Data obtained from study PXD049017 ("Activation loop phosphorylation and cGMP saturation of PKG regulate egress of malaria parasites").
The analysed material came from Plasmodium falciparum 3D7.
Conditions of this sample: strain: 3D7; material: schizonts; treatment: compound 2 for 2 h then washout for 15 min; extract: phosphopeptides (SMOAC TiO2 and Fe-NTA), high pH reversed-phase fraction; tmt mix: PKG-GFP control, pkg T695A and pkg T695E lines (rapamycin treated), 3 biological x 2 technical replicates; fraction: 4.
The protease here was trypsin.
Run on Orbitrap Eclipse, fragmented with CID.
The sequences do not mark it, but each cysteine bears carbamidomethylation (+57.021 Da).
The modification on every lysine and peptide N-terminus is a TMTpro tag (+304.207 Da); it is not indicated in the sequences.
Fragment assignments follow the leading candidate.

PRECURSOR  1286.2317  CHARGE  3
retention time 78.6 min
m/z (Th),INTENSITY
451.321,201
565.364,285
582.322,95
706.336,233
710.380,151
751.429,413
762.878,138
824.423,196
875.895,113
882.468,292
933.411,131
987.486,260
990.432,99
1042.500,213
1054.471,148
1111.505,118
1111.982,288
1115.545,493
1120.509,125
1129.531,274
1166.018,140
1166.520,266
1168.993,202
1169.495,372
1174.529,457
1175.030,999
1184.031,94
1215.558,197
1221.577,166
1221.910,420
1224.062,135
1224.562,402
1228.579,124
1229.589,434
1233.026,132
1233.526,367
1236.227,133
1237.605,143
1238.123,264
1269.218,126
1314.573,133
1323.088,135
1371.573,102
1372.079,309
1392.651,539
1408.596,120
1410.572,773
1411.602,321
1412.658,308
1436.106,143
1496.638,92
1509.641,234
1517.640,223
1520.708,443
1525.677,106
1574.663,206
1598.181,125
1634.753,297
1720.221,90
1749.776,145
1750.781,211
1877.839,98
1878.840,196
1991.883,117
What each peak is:
451.321: y1
565.364: y2
751.429: y4
882.468: y5
1042.500: y6
1129.531: y7
1410.572: y9
1509.641: y10
1750.781: y12
875.895: y12^2
933.411: y13^2
990.432: y14^2
1111.982: y16^2
1168.993: y17^2
1233.026: y18^2
1371.573: y20^2
582.322: b2
710.380: b3
824.423: b4
987.486: b5
1115.545: b6
1229.589: b7
1392.651: b8
1520.708: b9
1634.753: b10
1749.776: b11
1877.839: b12
1991.883: b13
706.336: y10-H3PO4^2
762.878: y11-H3PO4^2
1184.031: y18-H3PO4^2
1169.495: y17^2+i
1233.526: y18^2+i
1372.079: y20^2+i
1878.840: b12+i
Match: NYQNYQNYQNDQNDQIVS(ph)NSCMGENK
Confidence: 0.60
Alternatives: NYQNYQNYQNDQNDQIVSNS(ph)CMGENK 0.35
Protein: Copper-transporting ATPase (PF3D7_0904900, Q8I3A0)